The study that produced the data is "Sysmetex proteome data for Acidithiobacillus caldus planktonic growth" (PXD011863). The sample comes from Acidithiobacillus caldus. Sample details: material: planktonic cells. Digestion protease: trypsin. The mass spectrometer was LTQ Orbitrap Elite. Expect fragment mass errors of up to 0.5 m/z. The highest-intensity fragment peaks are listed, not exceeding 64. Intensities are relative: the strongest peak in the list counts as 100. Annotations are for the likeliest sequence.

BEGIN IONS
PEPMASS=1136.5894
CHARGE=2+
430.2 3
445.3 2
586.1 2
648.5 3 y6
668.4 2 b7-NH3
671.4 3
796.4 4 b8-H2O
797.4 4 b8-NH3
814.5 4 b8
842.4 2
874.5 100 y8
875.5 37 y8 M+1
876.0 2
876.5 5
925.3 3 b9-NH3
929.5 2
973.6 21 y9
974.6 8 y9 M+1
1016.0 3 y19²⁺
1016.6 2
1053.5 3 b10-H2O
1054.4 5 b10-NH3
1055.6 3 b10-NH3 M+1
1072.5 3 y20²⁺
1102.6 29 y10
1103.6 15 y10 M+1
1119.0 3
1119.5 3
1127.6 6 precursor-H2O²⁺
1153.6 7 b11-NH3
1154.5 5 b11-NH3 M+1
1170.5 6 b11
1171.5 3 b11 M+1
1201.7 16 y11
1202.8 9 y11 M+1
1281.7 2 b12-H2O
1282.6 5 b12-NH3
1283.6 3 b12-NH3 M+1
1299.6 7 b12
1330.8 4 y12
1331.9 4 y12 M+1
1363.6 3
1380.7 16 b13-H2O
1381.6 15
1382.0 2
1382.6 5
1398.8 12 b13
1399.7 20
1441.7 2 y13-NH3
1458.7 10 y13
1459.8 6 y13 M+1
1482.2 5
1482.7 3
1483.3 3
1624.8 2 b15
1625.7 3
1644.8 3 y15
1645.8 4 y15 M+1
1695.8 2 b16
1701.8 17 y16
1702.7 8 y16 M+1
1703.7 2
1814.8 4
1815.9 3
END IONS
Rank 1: QLSELGGEQEVEVPEAFLLGK (high)
Calculated monoisotopic mass: 2271.1634 Da | Explained intensity: 81% | Residues whose order the peaks leave open: S3-L5, G7-E8, P14-E15, F17-K21